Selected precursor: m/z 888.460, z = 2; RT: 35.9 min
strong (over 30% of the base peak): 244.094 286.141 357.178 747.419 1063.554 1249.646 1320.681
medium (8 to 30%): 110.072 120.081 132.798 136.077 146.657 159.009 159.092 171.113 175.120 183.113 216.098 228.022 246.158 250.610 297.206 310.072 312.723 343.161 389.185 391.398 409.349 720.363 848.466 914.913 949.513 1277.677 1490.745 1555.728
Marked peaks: y1 = 175.120, y2 = 246.158, y6 = 747.419, y7 = 848.466, y8 = 949.513, y9 = 1063.554, y10 = 1249.646, y11 = 1320.681, b1 = 171.113, b2 = 286.141, b3 = 357.178, int. NT = 216.098, int. PYQ = 389.185, Imm-Y = 136.077, Imm-W = 159.092
Best hit: [Carbamidomethyl]-IDAVAWNTTPYQLAR - moderate; ID[Carbamidomethyl]AVAWNTTPYQLAR - very weak
These differ only in where the modification sits.
Source protein: Threonine--tRNA ligase, mitochondrial (TARS2, Q9BW92)
Position in protein: 71-85
Precursor neutral mass: 1774.905 Da

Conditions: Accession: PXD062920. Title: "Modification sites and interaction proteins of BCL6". The material is from Homo sapiens. Digest: trypsin. Note that the data were acquired on Orbitrap Fusion Lumos with HCD fragmentation.